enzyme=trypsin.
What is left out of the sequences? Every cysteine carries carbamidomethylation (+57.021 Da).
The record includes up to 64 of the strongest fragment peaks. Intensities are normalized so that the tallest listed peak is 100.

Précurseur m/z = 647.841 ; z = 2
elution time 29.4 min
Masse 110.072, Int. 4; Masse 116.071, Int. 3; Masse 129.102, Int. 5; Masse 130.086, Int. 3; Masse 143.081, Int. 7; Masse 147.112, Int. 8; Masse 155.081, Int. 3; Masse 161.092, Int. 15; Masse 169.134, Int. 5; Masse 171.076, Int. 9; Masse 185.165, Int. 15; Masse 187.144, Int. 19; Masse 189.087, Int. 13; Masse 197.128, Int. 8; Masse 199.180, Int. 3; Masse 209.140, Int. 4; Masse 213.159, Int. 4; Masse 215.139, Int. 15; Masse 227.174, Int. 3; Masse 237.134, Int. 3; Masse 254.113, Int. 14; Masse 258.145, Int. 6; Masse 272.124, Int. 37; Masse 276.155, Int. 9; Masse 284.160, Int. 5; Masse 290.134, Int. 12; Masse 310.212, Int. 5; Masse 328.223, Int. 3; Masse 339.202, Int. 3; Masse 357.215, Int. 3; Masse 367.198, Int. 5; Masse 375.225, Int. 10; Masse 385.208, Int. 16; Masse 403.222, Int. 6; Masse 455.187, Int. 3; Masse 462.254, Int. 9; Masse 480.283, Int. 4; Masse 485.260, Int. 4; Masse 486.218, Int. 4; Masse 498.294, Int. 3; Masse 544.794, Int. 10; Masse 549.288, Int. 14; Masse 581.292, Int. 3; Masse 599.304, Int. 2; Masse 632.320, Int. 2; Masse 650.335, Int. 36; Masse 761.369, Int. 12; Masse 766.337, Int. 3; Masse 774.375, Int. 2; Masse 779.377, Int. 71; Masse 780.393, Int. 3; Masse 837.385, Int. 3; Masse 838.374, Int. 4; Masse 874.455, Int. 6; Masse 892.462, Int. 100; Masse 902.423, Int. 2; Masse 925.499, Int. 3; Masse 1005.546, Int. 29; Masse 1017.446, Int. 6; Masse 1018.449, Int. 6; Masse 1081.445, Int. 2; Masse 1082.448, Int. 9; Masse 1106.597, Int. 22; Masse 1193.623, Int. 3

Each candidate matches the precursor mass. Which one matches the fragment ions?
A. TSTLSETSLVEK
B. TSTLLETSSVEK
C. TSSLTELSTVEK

Best fit: B

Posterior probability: 99%
Ion assignments:
- y1-H2O+, 129.10
- y1-NH3+, 130.09
- y1+, 147.11
- a2+, 161.09
- b2-H2O+, 171.08
- int TL-CO, 187.14
- b2+, 189.09
- int TL-H2O, 197.13
- int LL-CO, 199.18
- int TL, 215.14
- int LL, 227.17
- y2-H2O+, 258.15
- b3-H2O+, 272.12
- y2+, 276.16
- b3+, 290.13
- int TLL-H2O, 310.21
- int TLL, 328.22
- y3-H2O+, 357.22
- y3+, 375.23
- b4-H2O+, 385.21
- b4+, 403.22
- y4+, 462.25
- b5-H2O+, 498.29
- y10-H2O++, 544.79
- y5+, 549.29
- y6-H2O+, 632.32
- y6+, 650.34
- y7-H2O+, 761.37
- y7+, 779.38
- y8-H2O+, 874.46
- y8+, 892.46
- y9+, 1005.55
- y10+, 1106.60
- y11+, 1193.62